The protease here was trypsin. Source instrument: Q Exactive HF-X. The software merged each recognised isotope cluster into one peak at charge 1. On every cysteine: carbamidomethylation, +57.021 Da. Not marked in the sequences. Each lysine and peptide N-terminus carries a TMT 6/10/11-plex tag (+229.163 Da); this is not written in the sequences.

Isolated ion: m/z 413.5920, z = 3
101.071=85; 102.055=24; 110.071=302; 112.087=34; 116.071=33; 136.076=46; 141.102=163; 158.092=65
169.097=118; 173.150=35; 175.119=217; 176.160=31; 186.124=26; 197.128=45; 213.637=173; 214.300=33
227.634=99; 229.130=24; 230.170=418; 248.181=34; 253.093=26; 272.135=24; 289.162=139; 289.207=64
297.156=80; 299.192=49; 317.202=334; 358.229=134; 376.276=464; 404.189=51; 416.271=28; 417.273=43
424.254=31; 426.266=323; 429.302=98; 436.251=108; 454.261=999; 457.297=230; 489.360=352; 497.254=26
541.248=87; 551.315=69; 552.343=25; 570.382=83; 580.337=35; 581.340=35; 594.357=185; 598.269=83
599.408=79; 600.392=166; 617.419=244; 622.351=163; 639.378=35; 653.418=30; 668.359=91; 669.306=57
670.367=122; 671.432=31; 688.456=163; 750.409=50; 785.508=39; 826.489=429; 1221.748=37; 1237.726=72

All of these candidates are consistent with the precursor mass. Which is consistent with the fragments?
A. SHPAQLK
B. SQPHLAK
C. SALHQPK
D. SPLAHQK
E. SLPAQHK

Best fit: A
b and y ions matched in the spectrum: 11 for A, 2 for B, 3 for C, 2 for D and 2 for E.

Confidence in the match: 99%
Marked peaks:
- Imm-Q, 101.071
- Imm-H, 110.071
- int(PA-CO), 141.102
- int(PA), 169.097
- b(2)++, 227.634
- tag ion, 230.170
- a(1), 289.207
- int(PAQ), 297.156
- b(1), 317.202
- y(1), 376.276
- a(2), 426.266
- b(2)-H2O, 436.251
- b(2), 454.261
- y(2), 489.360
- b(3), 551.315
- a(4), 594.357
- y(3)-H2O, 599.408
- y(3)-NH3, 600.392
- y(3), 617.419
- b(4), 622.351
- y(4)-NH3, 671.432
- y(4), 688.456
- b(5), 750.409
- y(5), 785.508